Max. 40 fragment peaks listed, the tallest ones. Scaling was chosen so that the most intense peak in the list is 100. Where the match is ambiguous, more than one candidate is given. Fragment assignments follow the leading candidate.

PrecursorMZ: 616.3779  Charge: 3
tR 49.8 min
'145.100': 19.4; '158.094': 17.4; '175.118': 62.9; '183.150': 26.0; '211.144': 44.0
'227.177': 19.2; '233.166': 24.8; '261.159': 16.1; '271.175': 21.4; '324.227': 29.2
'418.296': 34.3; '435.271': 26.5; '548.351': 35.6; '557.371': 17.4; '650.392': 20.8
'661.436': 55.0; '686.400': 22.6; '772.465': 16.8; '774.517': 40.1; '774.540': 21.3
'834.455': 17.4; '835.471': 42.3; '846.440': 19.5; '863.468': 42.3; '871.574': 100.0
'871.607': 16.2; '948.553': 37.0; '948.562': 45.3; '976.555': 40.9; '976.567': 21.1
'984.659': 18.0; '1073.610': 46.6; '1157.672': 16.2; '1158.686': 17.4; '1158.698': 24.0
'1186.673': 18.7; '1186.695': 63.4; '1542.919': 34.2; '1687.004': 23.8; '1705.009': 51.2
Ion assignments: 158.094: y1-NH3, 175.118: y1, 183.150: int LP-CO, 211.144: int LP, 227.177: int LI, 233.166: int IF-CO, 261.159: int IF, 271.175: y2-NH3, 324.227: int LPL, 418.296: b1, 435.271: y3, 548.351: y4, 557.371: b2-NH3, 650.392: b8²⁺, 661.436: y5, 774.517: y6, 835.471: a4, 846.440: b4-NH3, 863.468: b4, 871.574: y7, 948.562: a5, 976.555: b5, 984.659: y8, 1073.610: b6, 1158.698: a7, 1186.695: b7, 1542.919: b10-NH3
Sequence: [iTRAQ8plex]-LREC[Carbamidomethyl]LPLIIFLR (confidence 99%)
Modified residues: an iTRAQ 8-plex tag on the N-terminus and carbamidomethylation on C4; Elemental formula: C79[13C]7H147N22[15N]O19S; Calculated mass: 1846.1170 Da; Intensity explained: 76%; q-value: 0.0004; Protein's organism: Mus musculus

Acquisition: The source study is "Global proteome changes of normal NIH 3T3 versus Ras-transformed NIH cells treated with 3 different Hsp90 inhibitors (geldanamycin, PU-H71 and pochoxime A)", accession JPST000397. Source organism: Mus musculus. Sample conditions: material: cultured fibroblast cells; time: 24 h treatment; medium: DMEM with 10% fetal bovine serum; mixed in run: normal NIH-3T3 and Ras-transformed NIH-3T3 cells treated with vehicle (DMSO), geldanamycin, PU-H71 or pochoxime A. The protein sample was treated with trypsin for digestion. Which instrument? TripleTOF 5600.